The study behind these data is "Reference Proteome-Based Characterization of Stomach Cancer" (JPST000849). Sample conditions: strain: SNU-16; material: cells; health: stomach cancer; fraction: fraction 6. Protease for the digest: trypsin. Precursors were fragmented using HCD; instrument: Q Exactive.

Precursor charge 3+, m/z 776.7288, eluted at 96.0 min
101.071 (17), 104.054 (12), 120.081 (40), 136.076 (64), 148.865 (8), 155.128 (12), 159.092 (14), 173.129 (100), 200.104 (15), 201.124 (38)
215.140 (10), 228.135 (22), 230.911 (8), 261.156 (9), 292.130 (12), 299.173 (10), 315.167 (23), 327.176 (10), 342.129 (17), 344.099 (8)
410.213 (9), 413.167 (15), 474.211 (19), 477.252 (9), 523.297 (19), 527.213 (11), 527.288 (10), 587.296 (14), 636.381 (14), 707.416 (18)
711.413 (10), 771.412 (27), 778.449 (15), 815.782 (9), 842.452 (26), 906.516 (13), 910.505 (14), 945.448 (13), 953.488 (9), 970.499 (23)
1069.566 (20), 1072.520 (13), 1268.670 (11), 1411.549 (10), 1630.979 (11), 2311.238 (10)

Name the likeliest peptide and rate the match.
SINPDEAVAYGAAVQAAILM[+15.9949]GDK[+8.0142]
Chance of being right: 99%

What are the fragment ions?
155.128 [y1 +K[+8.0142]]; 327.176 [y3 +GD]; 474.211 [y4 +M[+15.9949]]; 587.296 [y5 +L]; 771.412 [y7 +AI]; 842.452 [y8 +A]; 1268.670 [y13]; 201.124 [b2 +SI]; 315.167 [b3 +N]; 410.213 [y4-CH4SO]; 523.297 [y5-CH4SO]; 636.381 [y6-CH4SO]; 707.416 [y7-CH4SO]; 906.516 [y9-CH4SO]; 953.488 [y9-NH3]; 477.252 [y9-NH3^2]; 173.129 [a2]; 200.104 [internal QA]; 228.135 [internal IN]; 292.130 [internal AYG]; 299.173 [internal AVQ]; 342.129 [internal PDE]; 413.167 [internal PDEA]; 101.071 [Imm-Q]; 104.054 [Imm-M]; 136.076 [Imm-Y]

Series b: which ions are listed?
b2 and b3.